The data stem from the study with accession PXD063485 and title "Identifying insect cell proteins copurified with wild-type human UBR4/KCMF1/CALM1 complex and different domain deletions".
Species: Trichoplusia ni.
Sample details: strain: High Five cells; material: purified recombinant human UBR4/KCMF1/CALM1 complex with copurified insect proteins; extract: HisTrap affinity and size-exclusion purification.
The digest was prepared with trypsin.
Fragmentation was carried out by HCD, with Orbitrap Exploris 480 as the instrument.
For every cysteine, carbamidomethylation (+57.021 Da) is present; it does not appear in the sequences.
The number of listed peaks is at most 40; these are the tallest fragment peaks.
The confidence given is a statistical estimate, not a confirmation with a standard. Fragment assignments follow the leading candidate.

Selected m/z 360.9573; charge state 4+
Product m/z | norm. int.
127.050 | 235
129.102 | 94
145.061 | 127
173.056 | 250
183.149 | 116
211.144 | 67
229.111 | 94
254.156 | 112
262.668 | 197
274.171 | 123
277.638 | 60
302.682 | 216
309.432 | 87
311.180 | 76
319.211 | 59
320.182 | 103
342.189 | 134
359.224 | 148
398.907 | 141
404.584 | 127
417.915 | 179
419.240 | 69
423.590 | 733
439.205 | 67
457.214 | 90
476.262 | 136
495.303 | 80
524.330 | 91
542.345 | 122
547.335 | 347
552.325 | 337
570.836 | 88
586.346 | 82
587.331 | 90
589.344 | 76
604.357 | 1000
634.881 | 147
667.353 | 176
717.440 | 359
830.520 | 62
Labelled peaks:
ion	m/z
y4	547.335
y4^2	274.171
y5 +G	604.357
y5^2	302.682
y6 +L	717.440
y6^2	359.224
y7 +L	830.520
y9^2 +RP	542.345
y10^3 +Q	404.584
y11^2 +G	634.881
y11^3	423.590
b2 +GN(deam)	173.056
y1-18	129.102
y5-17	587.331
a2	145.061
int(PL-28)	183.149
int(PL)	211.144
int(GPR)	311.180
int(GQR)	342.189
int(N(deam)GQR)	457.214
int(QRPL)	495.303
Rank 1: GN(deam)GQRPLLGPRFK [95%]
Theoretical neutral mass: 1439.7997 Da
Precursor error: +0.3 ppm
Explained intensity: 65%
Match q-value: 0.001
Observed mass: 1439.800 Da
Order not fixed by the main ion series: G1-N2, R5-P6, P10-K13